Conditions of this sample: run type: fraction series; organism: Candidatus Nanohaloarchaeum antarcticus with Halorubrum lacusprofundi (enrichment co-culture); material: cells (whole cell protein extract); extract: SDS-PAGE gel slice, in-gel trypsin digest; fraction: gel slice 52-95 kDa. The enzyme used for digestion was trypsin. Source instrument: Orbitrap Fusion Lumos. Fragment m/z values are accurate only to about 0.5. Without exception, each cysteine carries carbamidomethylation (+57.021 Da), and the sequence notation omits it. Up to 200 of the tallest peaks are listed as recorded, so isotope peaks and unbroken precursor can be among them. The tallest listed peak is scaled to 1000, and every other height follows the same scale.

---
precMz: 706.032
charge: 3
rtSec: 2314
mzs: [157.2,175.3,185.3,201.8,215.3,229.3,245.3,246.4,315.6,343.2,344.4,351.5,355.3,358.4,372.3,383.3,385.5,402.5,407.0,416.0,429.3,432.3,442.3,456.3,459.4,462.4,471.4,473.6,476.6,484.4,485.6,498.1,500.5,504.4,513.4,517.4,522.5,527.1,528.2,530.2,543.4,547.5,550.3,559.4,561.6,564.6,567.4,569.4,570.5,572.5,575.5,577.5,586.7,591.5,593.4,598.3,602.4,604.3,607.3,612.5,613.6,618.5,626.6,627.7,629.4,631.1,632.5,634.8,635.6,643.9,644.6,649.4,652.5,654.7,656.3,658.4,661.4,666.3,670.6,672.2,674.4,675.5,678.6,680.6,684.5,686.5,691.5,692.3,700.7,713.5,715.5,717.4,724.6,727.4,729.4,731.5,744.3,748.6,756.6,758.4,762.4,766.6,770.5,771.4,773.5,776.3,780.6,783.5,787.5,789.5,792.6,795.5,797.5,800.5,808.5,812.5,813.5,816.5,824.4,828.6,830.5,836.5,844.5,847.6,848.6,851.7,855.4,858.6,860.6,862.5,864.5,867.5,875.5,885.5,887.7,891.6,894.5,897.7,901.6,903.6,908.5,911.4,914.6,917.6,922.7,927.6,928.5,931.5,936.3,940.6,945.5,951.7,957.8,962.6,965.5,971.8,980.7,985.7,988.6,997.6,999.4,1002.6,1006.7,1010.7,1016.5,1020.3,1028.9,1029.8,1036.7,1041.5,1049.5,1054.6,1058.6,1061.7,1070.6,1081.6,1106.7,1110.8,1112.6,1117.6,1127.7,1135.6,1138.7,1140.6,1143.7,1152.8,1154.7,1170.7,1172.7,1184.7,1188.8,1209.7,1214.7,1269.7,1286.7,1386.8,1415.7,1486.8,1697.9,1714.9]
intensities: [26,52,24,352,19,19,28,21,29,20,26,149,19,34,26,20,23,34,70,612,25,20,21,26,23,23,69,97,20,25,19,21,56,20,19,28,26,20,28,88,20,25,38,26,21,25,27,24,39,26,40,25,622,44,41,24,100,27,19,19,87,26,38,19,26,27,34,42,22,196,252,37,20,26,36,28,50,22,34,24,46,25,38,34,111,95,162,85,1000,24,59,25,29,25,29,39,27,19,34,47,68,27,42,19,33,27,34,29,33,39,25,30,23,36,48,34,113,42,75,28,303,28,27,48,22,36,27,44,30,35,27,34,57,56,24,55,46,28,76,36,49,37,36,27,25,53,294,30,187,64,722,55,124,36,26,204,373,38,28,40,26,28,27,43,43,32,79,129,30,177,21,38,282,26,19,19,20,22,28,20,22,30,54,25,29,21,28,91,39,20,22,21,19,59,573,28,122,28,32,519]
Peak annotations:
945.5 → y_8 or b_9
586.7 → y_10^2 or b_11^2
416.0 → b_8^2 or y_7^2
1286.7 → y_11 or b_12
1714.9 → b_16
980.7 → y_18^2
201.8 → y_3^2
830.5 → y_7 or b_8
928.5 → y_8-NH3 or b_9-NH3
1058.6 → y_9 or b_10
971.8 → b_18^2 or y_18-H2O^2
643.9 → y_11^2 or b_12^2
936.3 → b_17^2
1041.5 → b_10-NH3 or y_9-NH3
351.5 → y_6^2
1415.7 → b_13
813.5 → b_8-NH3 or y_7-NH3
602.4 → b_6
473.6 → b_9^2 or y_8^2
530.2 → y_9^2 or b_10^2
715.5 → b_7
517.4 → y_4
1486.8 → b_14
372.3 → b_4
Putative peptide: RGTGVMLDDLLDEAIDRAR
Certainty: secure, 99%
Elemental formula: C87H150N28O31S | Monoisotopic mass: 2115.0743 Da | Explained intensity: 45% | Bond coverage: 9 of 18 | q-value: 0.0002 | Order taken from the database: G2-G4, V5-M6, D8-E13, A18-R19